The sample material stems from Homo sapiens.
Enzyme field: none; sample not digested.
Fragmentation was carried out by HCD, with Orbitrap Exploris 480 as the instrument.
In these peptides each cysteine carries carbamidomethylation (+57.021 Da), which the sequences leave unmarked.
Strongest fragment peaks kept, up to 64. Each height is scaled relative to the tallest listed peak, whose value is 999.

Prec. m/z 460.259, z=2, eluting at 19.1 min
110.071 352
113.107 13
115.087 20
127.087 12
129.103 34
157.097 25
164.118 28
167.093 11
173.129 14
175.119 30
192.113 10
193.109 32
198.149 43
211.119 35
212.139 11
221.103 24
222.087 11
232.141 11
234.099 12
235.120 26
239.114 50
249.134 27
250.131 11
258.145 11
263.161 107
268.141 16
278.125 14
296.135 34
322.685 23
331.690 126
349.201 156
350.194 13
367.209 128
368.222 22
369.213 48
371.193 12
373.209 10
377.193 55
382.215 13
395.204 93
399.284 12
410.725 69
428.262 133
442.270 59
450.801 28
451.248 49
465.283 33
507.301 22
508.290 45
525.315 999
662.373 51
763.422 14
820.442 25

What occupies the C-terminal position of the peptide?
Arginine, symbol R.

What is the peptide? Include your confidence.
VGTHPPVGR
Confidence: very strong, 99%

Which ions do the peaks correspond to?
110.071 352 immonium H
113.107 13 none
115.087 20 none
127.087 12 none
129.103 34 a2
157.097 25 b2
164.118 28 none
167.093 11 none
173.129 14 none
175.119 30 y1
192.113 10 none
193.109 32 none
198.149 43 none
211.119 35 int. TH-CO
212.139 11 none
221.103 24 int. TH-H2O
222.087 11 none
232.141 11 y2
234.099 12 none
235.120 26 int. HP
239.114 50 int. TH
249.134 27 none
250.131 11 none
258.145 11 b3
263.161 107 y5^2
268.141 16 none
278.125 14 int. GTH-H2O
296.135 34 int. GTH
322.685 23 none
331.690 126 y6^2
349.201 156 none
350.194 13 none
367.209 128 a4
368.222 22 none
369.213 48 none
371.193 12 none
373.209 10 none
377.193 55 b4-H2O
382.215 13 y7^2
395.204 93 b4
399.284 12 none
410.725 69 y8^2
428.262 133 y4
442.270 59 none
450.801 28 none
451.248 49 none
465.283 33 none
507.301 22 none
508.290 45 y5-NH3
525.315 999 y5
662.373 51 y6
763.422 14 y7
820.442 25 y8